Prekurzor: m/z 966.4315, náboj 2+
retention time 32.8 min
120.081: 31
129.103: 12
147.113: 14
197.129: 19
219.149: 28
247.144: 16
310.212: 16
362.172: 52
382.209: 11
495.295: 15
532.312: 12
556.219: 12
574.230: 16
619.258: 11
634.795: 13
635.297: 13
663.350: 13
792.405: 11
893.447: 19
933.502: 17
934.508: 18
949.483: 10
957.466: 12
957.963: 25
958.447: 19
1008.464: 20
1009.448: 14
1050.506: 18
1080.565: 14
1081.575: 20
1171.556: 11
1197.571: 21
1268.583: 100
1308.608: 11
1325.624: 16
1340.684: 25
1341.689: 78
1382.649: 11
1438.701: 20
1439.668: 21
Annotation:
147.113	y1 +K
532.312	y5
663.350	y6 +M
792.405	y7 +E
893.447	y8 +T
1008.464	y9 +D
1268.583	y11 +PY
634.795	y11^2
1382.649	y12 +N
1439.668	y13 +G
247.144	b2 +FV
362.172	b3 +D
129.103	y1-18
219.149	a2
120.081	immonium F
635.297	y11^2+i
Proposed peptide: FVDMGNPYDTEMSNAIK [0.99]
Precursor mass error: +2.2 ppm; Share of listed intensity explained: 46%; From protein: Purine nucleoside phosphorylase (Celly_0806, F0RCG1); Protein positions: 152-168; Neutral mass: 1930.848 Da; Order taken from the database: F1-V2, P7-Y8, S13-I16

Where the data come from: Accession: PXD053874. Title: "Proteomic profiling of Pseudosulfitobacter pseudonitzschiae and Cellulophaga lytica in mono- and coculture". The study covers Cellulophaga lytica and Pseudosulfitobacter pseudonitzschiae. The study examines how coculture on agar affects the proteomes of the marine bacteria Pseudosulfitobacter pseudonitzschiae SW and Cellulophaga lytica PlyA2, which interact through microbial hitchhiking. Monocultures of each strain and cocultures were grown on rich marine agar, with four biological replicate plates per condition, and analysed by label-free shotgun proteomics. The sample: material: cells from agar colonies; medium: RMAR agar (1.2% agar). The digestion used trypsin. The instrument in this experiment was Orbitrap Exploris 480; ions were fragmented by HCD.